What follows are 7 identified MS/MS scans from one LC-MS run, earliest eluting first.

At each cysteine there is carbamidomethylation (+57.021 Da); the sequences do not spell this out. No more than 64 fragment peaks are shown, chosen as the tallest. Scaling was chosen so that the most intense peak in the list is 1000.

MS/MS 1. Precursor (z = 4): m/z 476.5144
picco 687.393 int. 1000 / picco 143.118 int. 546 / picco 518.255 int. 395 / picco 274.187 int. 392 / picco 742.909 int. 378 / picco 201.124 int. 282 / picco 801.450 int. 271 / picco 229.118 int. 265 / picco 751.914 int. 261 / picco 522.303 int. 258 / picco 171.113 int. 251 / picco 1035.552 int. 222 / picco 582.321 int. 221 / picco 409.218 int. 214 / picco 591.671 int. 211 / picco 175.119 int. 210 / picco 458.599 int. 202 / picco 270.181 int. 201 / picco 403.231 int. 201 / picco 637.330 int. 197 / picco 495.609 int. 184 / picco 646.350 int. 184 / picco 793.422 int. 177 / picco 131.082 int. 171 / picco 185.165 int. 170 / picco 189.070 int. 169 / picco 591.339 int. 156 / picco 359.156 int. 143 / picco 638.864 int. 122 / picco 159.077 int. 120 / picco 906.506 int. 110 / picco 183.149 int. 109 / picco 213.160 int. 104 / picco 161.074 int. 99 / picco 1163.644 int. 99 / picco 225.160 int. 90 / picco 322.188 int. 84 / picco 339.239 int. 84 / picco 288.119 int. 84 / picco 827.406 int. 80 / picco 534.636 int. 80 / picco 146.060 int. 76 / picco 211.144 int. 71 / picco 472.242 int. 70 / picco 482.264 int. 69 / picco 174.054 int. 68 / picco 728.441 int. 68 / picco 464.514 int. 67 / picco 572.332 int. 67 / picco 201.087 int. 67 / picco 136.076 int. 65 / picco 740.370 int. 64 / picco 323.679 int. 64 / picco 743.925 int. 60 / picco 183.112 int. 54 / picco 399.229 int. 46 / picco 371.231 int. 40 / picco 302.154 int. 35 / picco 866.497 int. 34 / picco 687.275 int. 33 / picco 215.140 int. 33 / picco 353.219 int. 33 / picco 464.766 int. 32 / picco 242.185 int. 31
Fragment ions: {"y1 +R": 175.119, "y2 +V": 274.187, "y3 +E": 403.231, "y4 +D": 518.255, "y5 +K": 646.350, "y5^2": 323.679, "y6 +F": 793.422, "y7 +L": 906.506, "y8 +E": 1035.552, "y9 +K": 1163.644, "y9^2": 582.321, "y10^2 +L": 638.864, "y11^2 +P": 687.393, "y11^3": 458.599, "y12^2 +E": 751.914, "y13^2 +V": 801.450, "y13^3": 534.636, "y14^3 +L": 572.332, "y15^3 +G": 591.339, "b2 +MG": 189.070, "b3 +L": 302.154, "y12-H2O^2": 742.909, "a2": 161.074, "int GL-CO": 143.118, "int GL": 171.113, "int PL-CO": 183.149, "int LV-CO": 185.165, "int VE-CO": 201.124, "int PL": 211.144, "int LV": 213.160, "int VE": 229.118, "int LK": 242.185, "int GLV": 270.181, "int PLK": 339.239, "int LKE-H2O": 353.219, "int LKE": 371.231, "int KDEV": 472.242, "y15^3+i": 591.671}
Interpretation: MGLVEPLKELFKDEVR, 99%
Intensity explained: 76%
Bonds covered: 15 of 15
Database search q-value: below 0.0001
Protein's organism: Escherichia coli

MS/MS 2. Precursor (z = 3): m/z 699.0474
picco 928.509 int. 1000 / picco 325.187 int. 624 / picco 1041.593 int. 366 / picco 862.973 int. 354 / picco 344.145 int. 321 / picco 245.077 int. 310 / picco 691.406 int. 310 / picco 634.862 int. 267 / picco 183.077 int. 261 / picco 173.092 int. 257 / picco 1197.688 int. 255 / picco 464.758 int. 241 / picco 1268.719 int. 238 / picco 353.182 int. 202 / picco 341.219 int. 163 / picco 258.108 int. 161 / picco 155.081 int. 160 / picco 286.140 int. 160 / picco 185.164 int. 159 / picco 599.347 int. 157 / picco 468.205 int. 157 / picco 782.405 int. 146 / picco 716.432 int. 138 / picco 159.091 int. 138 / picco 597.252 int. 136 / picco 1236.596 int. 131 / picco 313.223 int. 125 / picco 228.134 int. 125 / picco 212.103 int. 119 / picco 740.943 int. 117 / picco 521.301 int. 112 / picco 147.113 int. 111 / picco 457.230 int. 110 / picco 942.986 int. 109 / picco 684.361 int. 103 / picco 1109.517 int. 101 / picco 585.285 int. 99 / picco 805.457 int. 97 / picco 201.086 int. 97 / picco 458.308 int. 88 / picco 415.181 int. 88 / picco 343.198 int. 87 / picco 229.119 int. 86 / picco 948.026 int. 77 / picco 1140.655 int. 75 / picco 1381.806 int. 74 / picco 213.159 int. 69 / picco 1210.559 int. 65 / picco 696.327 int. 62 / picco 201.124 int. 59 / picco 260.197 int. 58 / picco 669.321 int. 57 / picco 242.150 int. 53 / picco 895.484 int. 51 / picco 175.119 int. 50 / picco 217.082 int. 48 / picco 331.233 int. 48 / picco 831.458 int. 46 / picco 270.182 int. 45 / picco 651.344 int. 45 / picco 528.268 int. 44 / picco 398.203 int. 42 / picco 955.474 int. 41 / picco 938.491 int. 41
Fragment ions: {"y1 +K": 147.113, "y2 +I": 260.197, "y3 +A": 331.233, "y7": 716.432, "y8 +D": 831.458, "y9 +P": 928.509, "y9^2": 464.758, "y10 +L": 1041.593, "y10^2": 521.301, "y11 +V": 1140.655, "y12 +G": 1197.688, "y12^2": 599.347, "y13 +A": 1268.719, "y13^2": 634.862, "y14 +I": 1381.806, "y14^2": 691.406, "y15^2 +V": 740.943, "y16^2 +E": 805.457, "y17^2 +D": 862.973, "y19^2 +GI": 948.026, "b2 +EA": 201.086, "b3 +G": 258.108, "b10": 955.474, "y3-H2O": 313.223, "b2-H2O": 183.077, "b4-H2O": 353.182, "b5-H2O": 468.205, "b6-H2O": 597.252, "b7-H2O": 696.327, "a2": 173.092, "int VI-CO": 185.164, "int ID-CO": 201.124, "int VI": 213.159, "int DE-CO": 217.082, "int AGV": 228.134, "int ID": 229.119, "int AGI": 242.150, "int DE": 245.077, "int GVL": 270.182, "int GID": 286.140, "int VIAG": 341.219, "int DEV": 344.145, "int PDGK": 398.203, "int GIDE": 415.181, "int IDEV": 457.230}
Interpretation: EAGIDEVIAGVLPDGKAEAIK, 99%
Intensity explained: 77%
Bonds covered: 16 of 20
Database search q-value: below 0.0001
Protein's organism: Escherichia coli

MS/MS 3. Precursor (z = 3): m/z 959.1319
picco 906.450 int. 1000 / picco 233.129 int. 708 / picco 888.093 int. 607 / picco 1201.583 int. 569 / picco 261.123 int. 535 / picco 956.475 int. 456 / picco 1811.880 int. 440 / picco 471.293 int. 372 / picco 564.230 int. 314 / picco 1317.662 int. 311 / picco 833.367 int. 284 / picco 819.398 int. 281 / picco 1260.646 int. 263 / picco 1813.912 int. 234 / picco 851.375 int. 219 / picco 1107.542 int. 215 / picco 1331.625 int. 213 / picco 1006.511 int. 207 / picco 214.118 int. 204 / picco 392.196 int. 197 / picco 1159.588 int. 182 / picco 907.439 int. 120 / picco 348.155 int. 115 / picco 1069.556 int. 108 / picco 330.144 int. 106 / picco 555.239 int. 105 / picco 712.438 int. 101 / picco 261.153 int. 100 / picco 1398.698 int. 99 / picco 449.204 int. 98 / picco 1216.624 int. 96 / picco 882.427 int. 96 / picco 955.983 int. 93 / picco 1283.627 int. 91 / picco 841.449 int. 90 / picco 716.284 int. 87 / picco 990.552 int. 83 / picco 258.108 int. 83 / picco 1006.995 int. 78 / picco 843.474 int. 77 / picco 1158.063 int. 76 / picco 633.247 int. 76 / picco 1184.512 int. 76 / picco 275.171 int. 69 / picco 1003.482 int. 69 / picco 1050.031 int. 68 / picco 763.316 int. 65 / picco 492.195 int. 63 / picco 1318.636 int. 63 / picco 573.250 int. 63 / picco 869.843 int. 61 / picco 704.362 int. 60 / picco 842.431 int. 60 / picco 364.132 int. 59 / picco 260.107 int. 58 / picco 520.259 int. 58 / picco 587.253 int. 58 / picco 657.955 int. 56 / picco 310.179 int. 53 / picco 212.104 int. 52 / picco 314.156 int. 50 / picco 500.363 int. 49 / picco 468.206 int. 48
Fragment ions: {"y2 +NK": 261.153, "y3 +M": 392.196, "y4 +Q": 520.259, "y6 +AL": 704.362, "y7 +H": 841.449, "y8 +D": 956.475, "y9 +I": 1069.556, "y12 +SEL": 1398.698, "y17": 1811.880, "y17^2": 906.450, "y18^2 +V": 955.983, "y19^2 +T": 1006.511, "y20^2 +S": 1050.031, "y21^2 +D": 1107.542, "y22^2 +T": 1158.063, "y23^2 +S": 1201.583, "y25^2 +PY": 1331.625, "y25^3": 888.093, "b2 +NV": 214.118, "int PYS-H2O": 330.144, "int PYS": 348.155, "int PYST": 449.204, "int PYSTD": 564.230}
Interpretation: NVPYSTDSTVPSASASELIDHALQMNK, 99%
Intensity explained: 50%
Bonds covered: 16 of 26
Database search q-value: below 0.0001
Protein's organism: Escherichia coli

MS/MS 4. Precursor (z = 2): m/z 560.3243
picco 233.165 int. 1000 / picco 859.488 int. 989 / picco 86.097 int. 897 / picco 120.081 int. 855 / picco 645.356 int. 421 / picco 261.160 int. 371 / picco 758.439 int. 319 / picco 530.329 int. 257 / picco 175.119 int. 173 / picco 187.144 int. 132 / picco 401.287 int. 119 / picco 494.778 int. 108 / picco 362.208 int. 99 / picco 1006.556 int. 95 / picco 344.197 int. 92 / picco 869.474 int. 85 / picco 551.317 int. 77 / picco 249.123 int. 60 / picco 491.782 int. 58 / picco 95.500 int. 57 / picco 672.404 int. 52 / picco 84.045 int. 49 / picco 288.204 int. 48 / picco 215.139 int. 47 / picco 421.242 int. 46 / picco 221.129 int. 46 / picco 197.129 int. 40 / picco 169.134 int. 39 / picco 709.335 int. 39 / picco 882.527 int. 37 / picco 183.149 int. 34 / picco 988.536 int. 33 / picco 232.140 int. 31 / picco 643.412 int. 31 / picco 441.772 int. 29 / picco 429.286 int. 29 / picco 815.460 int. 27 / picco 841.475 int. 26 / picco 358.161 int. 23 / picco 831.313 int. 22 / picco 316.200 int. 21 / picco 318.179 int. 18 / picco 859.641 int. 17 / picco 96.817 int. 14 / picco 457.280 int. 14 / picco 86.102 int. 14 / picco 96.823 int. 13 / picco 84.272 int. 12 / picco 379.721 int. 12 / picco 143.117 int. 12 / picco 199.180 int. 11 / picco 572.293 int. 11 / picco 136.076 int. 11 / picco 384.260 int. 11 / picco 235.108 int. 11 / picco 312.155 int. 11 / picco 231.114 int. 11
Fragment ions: {"y1 +R": 175.119, "y2 +I": 288.204, "y3 +L": 401.287, "y4 +E": 530.329, "y5 +D": 645.356, "y6 +L": 758.439, "y6^2": 379.721, "y7 +T": 859.488, "y8 +F": 1006.556, "b2 +LF": 261.160, "b3 +T": 362.208, "y3-NH3": 384.260, "y7-H2O": 841.475, "y7-H2O^2": 421.242, "y8-H2O^2": 494.778, "b3-H2O": 344.197, "b4-H2O": 457.280, "a2": 233.165, "prec-H2O^2": 551.317, "int TL-CO": 187.144, "int TL-H2O": 197.129, "int TL": 215.139, "int FT-CO": 221.129, "int FT-H2O": 231.114, "int FT": 249.123, "int LDE": 358.161, "immonium E-H2O": 84.045, "immonium L/I": 86.097, "immonium F": 120.081}
Interpretation: LFTLDELIR, 99%
Intensity explained: 89%
Bonds covered: 8 of 8
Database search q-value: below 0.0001
Protein's organism: Escherichia coli

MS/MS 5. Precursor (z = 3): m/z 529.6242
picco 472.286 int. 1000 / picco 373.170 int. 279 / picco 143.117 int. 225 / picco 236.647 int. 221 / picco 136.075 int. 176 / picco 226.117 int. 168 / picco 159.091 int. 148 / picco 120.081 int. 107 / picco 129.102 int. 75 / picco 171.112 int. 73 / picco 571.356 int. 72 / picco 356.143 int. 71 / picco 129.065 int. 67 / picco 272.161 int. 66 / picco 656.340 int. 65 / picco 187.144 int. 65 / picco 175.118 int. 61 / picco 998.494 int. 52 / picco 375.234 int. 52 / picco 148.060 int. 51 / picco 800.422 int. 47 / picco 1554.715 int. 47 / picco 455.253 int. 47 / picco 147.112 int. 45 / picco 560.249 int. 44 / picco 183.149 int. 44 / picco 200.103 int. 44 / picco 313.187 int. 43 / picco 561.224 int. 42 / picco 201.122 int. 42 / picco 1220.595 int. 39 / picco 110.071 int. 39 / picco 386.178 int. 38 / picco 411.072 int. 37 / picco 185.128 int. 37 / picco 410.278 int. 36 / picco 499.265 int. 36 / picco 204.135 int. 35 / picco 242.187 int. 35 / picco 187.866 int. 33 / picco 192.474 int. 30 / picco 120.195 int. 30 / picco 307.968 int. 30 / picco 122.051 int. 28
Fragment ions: {"y1 +R": 175.118, "y3 +IS": 375.234, "y4 +P": 472.286, "y4^2": 236.647, "y5 +V": 571.356, "y7 +ND": 800.422, "b2 +GL": 171.112, "b3 +T": 272.161, "y4-NH3": 455.253, "b7-H2O": 656.340, "b10-H2O": 998.494, "a2": 143.117, "int LA": 185.128, "int IS": 201.122}
Interpretation: GLTLASMLNDVPISR, 99%
Intensity explained: 51%
Bonds covered: 7 of 14
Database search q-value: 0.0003
Protein's organism: Escherichia coli

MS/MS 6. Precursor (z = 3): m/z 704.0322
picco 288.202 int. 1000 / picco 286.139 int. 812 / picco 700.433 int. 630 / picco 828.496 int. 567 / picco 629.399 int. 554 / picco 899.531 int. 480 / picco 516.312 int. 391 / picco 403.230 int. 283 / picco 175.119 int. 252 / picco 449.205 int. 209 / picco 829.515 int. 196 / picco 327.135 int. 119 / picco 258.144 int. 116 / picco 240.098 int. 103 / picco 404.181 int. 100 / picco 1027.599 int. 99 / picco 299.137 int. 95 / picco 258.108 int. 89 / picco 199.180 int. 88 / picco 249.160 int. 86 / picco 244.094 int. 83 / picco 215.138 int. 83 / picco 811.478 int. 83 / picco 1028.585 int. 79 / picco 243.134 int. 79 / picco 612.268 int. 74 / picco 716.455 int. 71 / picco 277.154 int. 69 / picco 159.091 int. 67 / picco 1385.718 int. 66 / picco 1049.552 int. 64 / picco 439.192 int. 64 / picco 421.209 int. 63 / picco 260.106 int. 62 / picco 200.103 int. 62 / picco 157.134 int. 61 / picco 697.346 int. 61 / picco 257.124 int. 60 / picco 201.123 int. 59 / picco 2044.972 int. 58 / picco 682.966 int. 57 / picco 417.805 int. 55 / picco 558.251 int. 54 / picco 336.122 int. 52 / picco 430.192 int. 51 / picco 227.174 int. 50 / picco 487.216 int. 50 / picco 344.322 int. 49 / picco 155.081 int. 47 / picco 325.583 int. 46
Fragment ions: {"y1 +R": 175.119, "y2 +L": 288.202, "y3 +D": 403.230, "y4 +L": 516.312, "y5 +I": 629.399, "y6 +A": 700.433, "y7 +Q": 828.496, "y8 +A": 899.531, "y9 +Q": 1027.599, "y12 +TEQ": 1385.718, "b3 +DGL": 286.139, "b4 +Y": 449.205, "b5 +Y": 612.268, "y7-NH3": 811.478, "a3": 258.144, "a4": 421.209, "int IL-CO": 199.180, "int QA": 200.103, "int LT": 215.138, "int IL": 227.174, "int EQ-H2O": 240.098, "int LY-CO": 249.160, "int QQ": 257.124, "int EQ": 258.108, "int LY": 277.154, "int YY-CO": 299.137, "int YY": 327.135, "int TEQQ": 487.216}
Interpretation: DGLYYLTEQQAQAILDLR, 99%
Intensity explained: 81%
Bonds covered: 13 of 17
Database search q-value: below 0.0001
Protein's organism: Escherichia coli

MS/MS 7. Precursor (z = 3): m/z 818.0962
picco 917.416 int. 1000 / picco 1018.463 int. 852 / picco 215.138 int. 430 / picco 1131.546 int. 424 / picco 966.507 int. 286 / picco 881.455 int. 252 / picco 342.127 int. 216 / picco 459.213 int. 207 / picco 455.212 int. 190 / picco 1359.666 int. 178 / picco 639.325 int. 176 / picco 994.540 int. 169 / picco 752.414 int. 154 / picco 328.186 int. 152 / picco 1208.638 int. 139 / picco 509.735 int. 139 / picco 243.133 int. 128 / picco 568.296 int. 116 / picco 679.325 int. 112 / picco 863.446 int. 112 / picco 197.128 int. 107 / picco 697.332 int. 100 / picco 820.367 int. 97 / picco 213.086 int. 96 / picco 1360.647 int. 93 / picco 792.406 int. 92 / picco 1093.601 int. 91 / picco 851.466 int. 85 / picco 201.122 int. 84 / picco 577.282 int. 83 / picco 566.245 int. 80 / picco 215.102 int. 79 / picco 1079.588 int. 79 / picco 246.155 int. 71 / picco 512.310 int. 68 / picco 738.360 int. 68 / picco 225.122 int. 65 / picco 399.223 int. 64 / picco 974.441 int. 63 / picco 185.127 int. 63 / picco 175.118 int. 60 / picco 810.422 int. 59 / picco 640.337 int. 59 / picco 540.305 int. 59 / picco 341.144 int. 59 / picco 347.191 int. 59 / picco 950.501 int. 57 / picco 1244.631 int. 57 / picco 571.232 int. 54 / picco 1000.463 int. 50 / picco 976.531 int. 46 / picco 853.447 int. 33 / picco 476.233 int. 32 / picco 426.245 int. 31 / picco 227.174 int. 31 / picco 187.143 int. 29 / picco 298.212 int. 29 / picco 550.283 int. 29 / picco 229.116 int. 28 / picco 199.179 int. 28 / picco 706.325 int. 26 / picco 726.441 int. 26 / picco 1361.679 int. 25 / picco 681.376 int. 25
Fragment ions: {"y3 +AEK": 347.191, "y4 +E": 476.233, "y5 +T": 577.282, "y6 +E": 706.325, "y7 +N": 820.367, "y8 +P": 917.416, "y8^2": 459.213, "y9 +T": 1018.463, "y9^2": 509.735, "y10 +I": 1131.546, "y11 +I": 1244.631, "y12 +D": 1359.666, "b2 +EL": 243.133, "b4 +PD": 455.212, "b6 +EL": 697.332, "b7 +L": 810.422, "b8 +A": 881.455, "b9 +L": 994.540, "b10 +V": 1093.601, "b11 +D": 1208.638, "y9-H2O": 1000.463, "b2-H2O": 225.122, "b5-H2O": 566.245, "b6-H2O": 679.325, "b7-H2O": 792.406, "b8-H2O": 863.446, "b9-H2O": 976.531, "a2": 215.138, "int LA": 185.127, "int LL-CO": 199.179, "int DI-CO": 201.122, "int PD": 213.086, "int VD": 215.102, "int LL": 227.174, "int DI": 229.116, "int LLA": 298.212, "int LVD": 328.186, "int PNE": 341.144, "int PDE": 342.127, "int ALVD": 399.223, "int PDELL": 568.296, "int PNETE": 571.232}
Interpretation: ELPDELLALVDIITPNETEAEK, 99%
Intensity explained: 79%
Bonds covered: 16 of 21
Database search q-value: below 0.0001
Protein's organism: Escherichia coli

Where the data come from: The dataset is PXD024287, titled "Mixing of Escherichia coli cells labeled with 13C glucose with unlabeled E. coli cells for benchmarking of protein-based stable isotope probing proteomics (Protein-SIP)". Species sampled: Escherichia coli. Benchmark for protein-based stable isotope probing (Protein-SIP) algorithms. Escherichia coli was grown to near-complete labeling on M9 glucose in which 1% or 10% of the glucose was single-carbon (13C2) or fully labeled (13C1-6) 13C glucose, in triplicate cultures. Labeled cells were then mixed with unlabeled cells at fixed ratios (50% to 99% unlabeled) to test quantification of partial labeling. Sample details: strain: K-12; material: cell pellet; medium: M9 minimal medium with glucose. Proteins were proteolysed with trypsin. Run on Q Exactive Plus, fragmented with HCD.